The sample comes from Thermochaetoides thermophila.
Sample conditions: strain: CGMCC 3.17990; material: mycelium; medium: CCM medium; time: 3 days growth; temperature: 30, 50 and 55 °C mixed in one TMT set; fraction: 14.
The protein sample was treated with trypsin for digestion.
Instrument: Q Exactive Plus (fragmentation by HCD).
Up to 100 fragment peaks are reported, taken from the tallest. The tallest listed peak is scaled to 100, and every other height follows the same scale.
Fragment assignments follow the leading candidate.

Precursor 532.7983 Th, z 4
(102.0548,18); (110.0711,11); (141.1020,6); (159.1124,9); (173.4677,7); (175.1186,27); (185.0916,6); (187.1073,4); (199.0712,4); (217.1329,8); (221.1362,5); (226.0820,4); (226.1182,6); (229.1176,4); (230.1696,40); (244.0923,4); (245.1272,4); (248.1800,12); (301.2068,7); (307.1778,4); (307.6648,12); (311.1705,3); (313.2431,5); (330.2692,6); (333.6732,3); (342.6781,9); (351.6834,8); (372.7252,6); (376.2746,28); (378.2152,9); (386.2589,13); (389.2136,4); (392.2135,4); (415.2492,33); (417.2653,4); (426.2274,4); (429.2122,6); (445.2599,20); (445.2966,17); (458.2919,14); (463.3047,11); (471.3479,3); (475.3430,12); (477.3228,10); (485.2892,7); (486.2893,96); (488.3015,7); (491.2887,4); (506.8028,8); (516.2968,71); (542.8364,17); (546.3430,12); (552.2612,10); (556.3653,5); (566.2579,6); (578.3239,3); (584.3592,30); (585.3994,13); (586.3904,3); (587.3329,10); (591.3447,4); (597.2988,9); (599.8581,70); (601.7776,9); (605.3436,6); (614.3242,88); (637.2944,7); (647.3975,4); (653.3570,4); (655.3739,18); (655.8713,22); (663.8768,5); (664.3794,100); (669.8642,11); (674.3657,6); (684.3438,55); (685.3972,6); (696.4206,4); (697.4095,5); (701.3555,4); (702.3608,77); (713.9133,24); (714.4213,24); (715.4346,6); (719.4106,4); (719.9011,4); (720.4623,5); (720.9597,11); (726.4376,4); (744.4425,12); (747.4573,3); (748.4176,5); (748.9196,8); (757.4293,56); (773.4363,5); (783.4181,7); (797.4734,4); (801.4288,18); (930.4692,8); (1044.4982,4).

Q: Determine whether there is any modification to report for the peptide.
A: Yes, the following: a TMT 6/10/11-plex tag on the N-terminus and a TMT 6/10/11-plex tag on K10.

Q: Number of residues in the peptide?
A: Number of residues: 15.

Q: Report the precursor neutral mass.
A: Taking the proton mass 1.00728 off the m/z and then multiplying by 4 gives 2127.164 Da.

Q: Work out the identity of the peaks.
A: 175.1186 y1 +R | 389.2136 y3 +VD | 614.3242 y5 +PQ | 307.6648 y5++ | 542.8364 y7++ +IK(+229.16) | 599.8581 y8++ +N | 664.3794 y9++ +E | 713.9133 y10++ +V | 757.4293 y11++ +S | 301.2068 b1 +(+229.16)-A | 415.2492 b2 +N | 486.2893 b3 +A | 702.3608 b5 +ES | 801.4288 b6 +V | 930.4692 b7 +E | 597.2988 y5-NH3 | 591.3447 y8-NH3++ | 655.3739 y9-H2O++ | 655.8713 y9-NH3++ | 748.4176 y11-H2O++ | 684.3438 b5-H2O | 783.4181 b6-H2O | 748.9196 b10-H2O++ | 458.2919 a3 | 674.3657 a5 | 773.4363 a6 | 159.1124 internal-SV-CO | 187.1073 internal-SV | 226.0820 internal-EN-H2O | 226.1182 internal-PQ | 229.1176 internal-VE | 244.0923 internal-EN | 471.3479 internal-IK(+229.16) | 102.0548 immonium E | 230.1696 whole tag | 714.4213 y10++ iso1

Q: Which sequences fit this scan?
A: (+229.16)-ANAESVENIK(+229.16)PQVDR (secure, 99%)